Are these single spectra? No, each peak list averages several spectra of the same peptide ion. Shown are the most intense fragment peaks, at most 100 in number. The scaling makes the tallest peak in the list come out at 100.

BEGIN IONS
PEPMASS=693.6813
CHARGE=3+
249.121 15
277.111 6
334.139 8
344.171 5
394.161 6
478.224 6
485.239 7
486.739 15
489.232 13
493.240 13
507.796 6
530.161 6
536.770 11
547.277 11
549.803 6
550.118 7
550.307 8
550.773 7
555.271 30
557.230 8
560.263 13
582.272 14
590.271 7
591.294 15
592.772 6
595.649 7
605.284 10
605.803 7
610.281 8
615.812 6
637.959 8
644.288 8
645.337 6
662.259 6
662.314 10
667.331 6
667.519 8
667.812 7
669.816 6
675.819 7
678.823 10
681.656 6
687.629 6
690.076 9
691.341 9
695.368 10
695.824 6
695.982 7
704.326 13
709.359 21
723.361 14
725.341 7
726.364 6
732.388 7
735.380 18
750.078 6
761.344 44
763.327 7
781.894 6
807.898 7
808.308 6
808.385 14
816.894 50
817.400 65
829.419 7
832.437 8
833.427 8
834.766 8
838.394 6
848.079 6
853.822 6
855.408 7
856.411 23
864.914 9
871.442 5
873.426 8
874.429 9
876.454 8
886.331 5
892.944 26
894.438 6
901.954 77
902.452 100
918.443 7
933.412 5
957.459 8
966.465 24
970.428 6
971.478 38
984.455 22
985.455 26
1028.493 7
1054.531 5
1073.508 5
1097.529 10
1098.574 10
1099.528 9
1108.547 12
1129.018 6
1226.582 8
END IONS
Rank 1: FEGLYLFHTPLGSGAN(+0.98)QAR [toss-up] / FEGLYLFHTPLGSGANQ(+0.98)AR [toss-up]
Same sequence; the site is what is uncertain.
Explained peaks for the leading candidate: 249.121 = a2 | 277.111 = b2 | 334.139 = b3 | 489.232 = y4 | 536.770 = y11 2+ | 560.263 = y5 | 605.284 = y12 2+ | 610.281 = b5 | 669.816 = y13-H2O 2+ | 678.823 = y13 2+ | 695.368 = a6 | 704.326 = y7 | 723.361 = b6 | 726.364 = y14-H2O 2+ | 735.380 = y14 2+ | 761.344 = y8 | 807.898 = y15-H2O 2+ | 808.385 = y15-NH3 2+ | 816.894 = y15 2+ | 817.400 = y15 2+ isotope | 856.411 = y9-H2O | 864.914 = y16-NH3 2+ | 873.426 = y16 2+ | 874.429 = y9 | 892.944 = y17-H2O 2+ | 901.954 = y17 2+ | 902.452 = y17 2+ isotope | 957.459 = y18-H2O 2+ | 966.465 = y18 2+ | 971.478 = y10 | 1054.531 = y11-H2O | 1108.547 = b9

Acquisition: Sample organism: Zea mays. Fragmentation used: CID.